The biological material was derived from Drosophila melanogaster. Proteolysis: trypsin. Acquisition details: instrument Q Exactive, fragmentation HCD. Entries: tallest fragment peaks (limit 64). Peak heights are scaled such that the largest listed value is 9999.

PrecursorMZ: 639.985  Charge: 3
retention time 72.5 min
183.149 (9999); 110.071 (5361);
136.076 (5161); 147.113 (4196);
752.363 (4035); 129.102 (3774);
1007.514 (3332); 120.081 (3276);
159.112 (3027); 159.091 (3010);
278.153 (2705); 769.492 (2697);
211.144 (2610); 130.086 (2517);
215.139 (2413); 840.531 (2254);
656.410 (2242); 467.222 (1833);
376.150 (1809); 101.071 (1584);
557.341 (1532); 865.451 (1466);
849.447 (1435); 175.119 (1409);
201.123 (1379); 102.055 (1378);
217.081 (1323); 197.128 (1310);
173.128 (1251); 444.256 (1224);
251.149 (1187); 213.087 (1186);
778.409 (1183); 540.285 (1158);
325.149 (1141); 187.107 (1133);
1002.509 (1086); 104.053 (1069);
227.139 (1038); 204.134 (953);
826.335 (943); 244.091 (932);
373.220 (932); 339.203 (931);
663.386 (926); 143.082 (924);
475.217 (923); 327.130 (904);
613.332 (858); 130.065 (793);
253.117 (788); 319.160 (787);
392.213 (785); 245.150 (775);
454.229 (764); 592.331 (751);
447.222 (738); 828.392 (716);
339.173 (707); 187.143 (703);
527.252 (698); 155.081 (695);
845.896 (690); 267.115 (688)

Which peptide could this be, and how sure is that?
PIQDFSEVHLPDYVMK
Estimated probability: 0.99
Runners-up: none in contention

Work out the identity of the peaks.
101.071 (immonium Q), 102.055 (immonium E), 104.053 (immonium M), 110.071 (immonium H), 120.081 (immonium F), 129.102 (y(1)-H2O), 130.086 (y(1)-NH3), 136.076 (immonium Y), 147.113 (y(1)), 183.149 (a(2)), 211.144 (b(2)), 213.087 (PD internal), 217.081 (SE internal), 244.091 (QD internal), 251.149 (HL internal), 278.153 (y(2)), 339.203 (b(3)), 376.150 (PDY internal), 454.229 (b(4)), 475.217 (PDYV internal), 527.252 (b(9)^2), 540.285 (y(4)), 752.363 (y(6)), 845.896 (y(14)-NH3^2), 865.451 (y(7)), 1002.509 (y(8))

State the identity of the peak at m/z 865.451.
m/z: 865.451 | Ion: y(7) | Description: the last 7 residues (LPDYVMK), charge 1+